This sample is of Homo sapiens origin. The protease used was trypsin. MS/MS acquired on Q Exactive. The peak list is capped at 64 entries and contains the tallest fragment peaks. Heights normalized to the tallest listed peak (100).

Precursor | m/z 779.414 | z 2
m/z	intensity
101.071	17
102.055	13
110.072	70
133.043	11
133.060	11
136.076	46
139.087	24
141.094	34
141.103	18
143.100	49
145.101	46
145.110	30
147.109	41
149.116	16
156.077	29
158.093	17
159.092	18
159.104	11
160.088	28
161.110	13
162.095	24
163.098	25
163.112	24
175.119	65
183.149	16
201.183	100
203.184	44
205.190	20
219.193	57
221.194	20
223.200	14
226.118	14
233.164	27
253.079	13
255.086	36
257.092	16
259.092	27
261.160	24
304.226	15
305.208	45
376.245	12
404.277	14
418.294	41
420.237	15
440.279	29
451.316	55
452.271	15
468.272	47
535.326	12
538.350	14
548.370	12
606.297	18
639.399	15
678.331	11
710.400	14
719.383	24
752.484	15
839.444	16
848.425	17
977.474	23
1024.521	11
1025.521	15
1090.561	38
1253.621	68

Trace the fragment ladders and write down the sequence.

The precursor ion (m/z 779.414, charge 2+) has a neutral mass of 1556.813 Da.

Reading from the C-terminal end, the y series starts at water plus a proton (19.018):
y1 175.119: +156.101 = R
y ion 606.297: +431.178 = an unread stretch
y ion 719.383: +113.086 = L/I
y ion 848.425: +129.042 = E
y ion 977.474: +129.049 = E
y ion 1090.561: +113.087 = L/I
The whole peptide (MH+) lies 467.26 above the last y ion, matching Y with the terminal +304.21

With a proton (1.007) as the starting point, the b ladder from the N-terminus reads:
b1 468.272: +467.265 = Y with the terminal +304.21
b3 710.400: +242.128 = a gap (could be E + L/I, in either order)
b4 839.444: +129.044 = E

Reading, N- to C-terminus: [iTRAQ8plex]-YLEEL[gap 431.178]R (unresolved stretches are given as masses). L is written for L/I.

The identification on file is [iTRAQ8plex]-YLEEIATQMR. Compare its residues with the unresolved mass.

ATQM accounts for the 431.178 gap (calc. 431.184).
Total: 1556.818 Da calculated, 1556.813 Da from the precursor.

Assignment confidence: 99%
Identified fragments:
m/z 101.071: Q immonium
m/z 102.055: E immonium
m/z 136.076: Y immonium
m/z 158.093: y(1)-NH3
m/z 175.119: y(1)
m/z 440.279: a(1)
m/z 468.272: b(1)
m/z 606.297: y(5)
m/z 710.400: b(3)
m/z 719.383: y(6)
m/z 839.444: b(4)
m/z 848.425: y(7)
m/z 977.474: y(8)
m/z 1090.561: y(9)